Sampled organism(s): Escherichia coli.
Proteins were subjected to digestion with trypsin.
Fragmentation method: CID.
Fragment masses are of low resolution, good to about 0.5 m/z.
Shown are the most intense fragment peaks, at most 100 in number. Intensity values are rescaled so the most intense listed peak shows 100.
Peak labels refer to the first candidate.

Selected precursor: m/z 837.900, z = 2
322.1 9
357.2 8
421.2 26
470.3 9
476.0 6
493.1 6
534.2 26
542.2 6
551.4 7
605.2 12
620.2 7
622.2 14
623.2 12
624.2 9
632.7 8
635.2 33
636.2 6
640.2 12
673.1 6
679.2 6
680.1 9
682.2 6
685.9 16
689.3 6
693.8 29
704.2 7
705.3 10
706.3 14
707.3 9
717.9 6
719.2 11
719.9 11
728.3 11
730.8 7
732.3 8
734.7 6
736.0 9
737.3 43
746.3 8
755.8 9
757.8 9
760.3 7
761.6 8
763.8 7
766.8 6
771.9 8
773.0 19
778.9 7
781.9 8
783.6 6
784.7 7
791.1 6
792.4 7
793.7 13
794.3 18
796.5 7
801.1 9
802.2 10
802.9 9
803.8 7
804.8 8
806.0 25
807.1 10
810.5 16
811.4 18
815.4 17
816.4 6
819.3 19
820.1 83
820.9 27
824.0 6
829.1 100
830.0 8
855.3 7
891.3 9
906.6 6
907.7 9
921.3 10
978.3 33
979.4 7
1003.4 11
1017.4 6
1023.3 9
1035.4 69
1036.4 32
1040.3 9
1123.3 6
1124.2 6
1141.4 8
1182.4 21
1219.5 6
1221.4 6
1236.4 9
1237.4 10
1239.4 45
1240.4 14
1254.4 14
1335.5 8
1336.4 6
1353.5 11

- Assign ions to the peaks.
  322.1 = y2; 421.2 = y3; 534.2 = y4; 635.2 = y5; 706.3 = y6; 921.3 = y8; 978.3 = y9; 1035.4 = y10; 1182.4 = y11; 1239.4 = y12; 620.2 = y12(2+); 693.8 = y13(2+); 737.3 = y14(2+); 794.3 = y15(2+); 493.1 = b5; 640.2 = b6; 855.3 = b9; 1040.3 = b11; 1141.4 = b12; 1254.4 = b13; 1353.5 = b14; 1017.4 = y10-H2O; 1221.4 = y12-H2O; 476.0 = b5-NH3; 622.2 = b6-H2O; 679.2 = b7-H2O; 680.1 = b7-NH3; 1023.3 = b11-NH3; 1123.3 = b12-H2O; 1236.4 = b13-H2O; 1237.4 = b13-NH3; 1335.5 = b14-H2O; 829.1 = precursor-H2O(2+); 636.2 = y5 isotope; 979.4 = y9 isotope; 1036.4 = y10 isotope; 1240.4 = y12 isotope

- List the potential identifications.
  1. SNSFGFGGTNATLVM[+15.9949]R (99%)

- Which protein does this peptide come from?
  3-oxoacyl-[acyl-carrier-protein] synthase 1 (fabB, P0A953), residues 387 to 402.

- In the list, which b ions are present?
  b5, b6, b9, b11, b12, b13 and b14.

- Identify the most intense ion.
  m/z 829.1 is precursor-H2O(2+): the whole peptide after loss of water.

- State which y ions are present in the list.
  y2, y3, y4, y5, y6, y8, y9, y10, y11, y12, y13, y14 and y15.